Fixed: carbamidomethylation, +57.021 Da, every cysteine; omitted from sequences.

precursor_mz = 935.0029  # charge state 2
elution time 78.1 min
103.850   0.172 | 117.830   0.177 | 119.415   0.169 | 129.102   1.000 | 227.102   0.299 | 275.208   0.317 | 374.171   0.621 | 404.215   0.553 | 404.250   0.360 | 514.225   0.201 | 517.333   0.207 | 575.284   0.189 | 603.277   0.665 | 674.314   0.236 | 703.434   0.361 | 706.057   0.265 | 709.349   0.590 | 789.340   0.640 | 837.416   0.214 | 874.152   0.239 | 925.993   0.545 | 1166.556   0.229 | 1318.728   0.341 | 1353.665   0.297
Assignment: KYTASGGTATLDSVIEKK
Certainty: probable
Also possible: nothing close
Modified residues: none
Molecular formula: C81H137N21O29
Theoretical neutral mass: 1867.9891 Da
Bonds covered: 6 of 17
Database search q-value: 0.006
Observed mass: 1867.991 Da
Residues the ladder does not order: K1-S5, G6-A9, T10-D12, S13-V14
Peak labels:
103.850   0.172 [n/a] | 117.830   0.177 [n/a] | 119.415   0.169 [n/a] | 129.102   1.000 [y1-H2O] | 227.102   0.299 [n/a] | 275.208   0.317 [y2] | 374.171   0.621 [n/a] | 404.215   0.553 [n/a] | 404.250   0.360 [y3] | 514.225   0.201 [n/a] | 517.333   0.207 [y4] | 575.284   0.189 [b12-NH3++] | 603.277   0.665 [n/a] | 674.314   0.236 [n/a] | 703.434   0.361 [y6] | 706.057   0.265 [n/a] | 709.349   0.590 [n/a] | 789.340   0.640 [n/a] | 837.416   0.214 [b9] | 874.152   0.239 [n/a] | 925.993   0.545 [prec-H2O++] | 1166.556   0.229 [b12] | 1318.728   0.341 [y13] | 1353.665   0.297 [n/a]

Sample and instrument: Sample details: organism: microbial mat metagenome (Epsilon- and Gammaproteobacteria); material: filamentous microbial biofilm; setting: shallow-water marine gas vent, about 3 m depth; extract: total protein, Laemmli buffer and urea, in-gel trypsin digest; method: label-free nanoLC-MS/MS, C18, Q Exactive HF, data-dependent acquisition. The enzyme used for digestion was trypsin.